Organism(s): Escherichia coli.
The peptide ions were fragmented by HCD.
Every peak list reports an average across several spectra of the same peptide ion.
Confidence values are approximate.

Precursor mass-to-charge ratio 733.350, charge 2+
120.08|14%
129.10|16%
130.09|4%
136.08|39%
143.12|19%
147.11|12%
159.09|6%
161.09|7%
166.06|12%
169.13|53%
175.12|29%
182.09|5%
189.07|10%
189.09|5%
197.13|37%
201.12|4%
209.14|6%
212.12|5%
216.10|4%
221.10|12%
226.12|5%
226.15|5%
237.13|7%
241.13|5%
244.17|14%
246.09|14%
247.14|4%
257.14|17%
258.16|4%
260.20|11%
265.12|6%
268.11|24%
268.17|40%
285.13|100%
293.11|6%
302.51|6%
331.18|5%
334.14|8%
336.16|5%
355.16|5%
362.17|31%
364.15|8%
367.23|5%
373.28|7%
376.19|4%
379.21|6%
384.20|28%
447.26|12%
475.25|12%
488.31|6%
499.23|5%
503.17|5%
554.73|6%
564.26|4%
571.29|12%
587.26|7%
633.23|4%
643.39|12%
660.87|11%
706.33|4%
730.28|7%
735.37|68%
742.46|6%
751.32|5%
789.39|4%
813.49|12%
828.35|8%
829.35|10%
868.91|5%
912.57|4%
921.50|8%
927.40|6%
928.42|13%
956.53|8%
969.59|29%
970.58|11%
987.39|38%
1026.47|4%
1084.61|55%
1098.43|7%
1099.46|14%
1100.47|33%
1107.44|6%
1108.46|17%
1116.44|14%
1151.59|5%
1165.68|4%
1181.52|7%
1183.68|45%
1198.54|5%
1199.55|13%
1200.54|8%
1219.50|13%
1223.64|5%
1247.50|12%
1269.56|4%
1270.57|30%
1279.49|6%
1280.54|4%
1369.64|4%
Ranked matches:
  PVAVGDVVC(cam)C(cam)YAR | 0.99
Modifications: carbamidomethylation on C9 and carbamidomethylation on C10 | From protein: Acyl-CoA thioester hydrolase YciA (yciA, P0A8Z0) | Location: 67-79 | Order not shown by the fragments: P1-V2, G5-D6, V8-A12
Assigned peaks:
175.12  y1
828.35  y6
927.40  y7
1099.46  y9
1198.54  y10
1269.56  y11
197.13  b2
268.17  b3
367.23  b4
1181.52  y10-17
169.13  a2
136.08  imm Y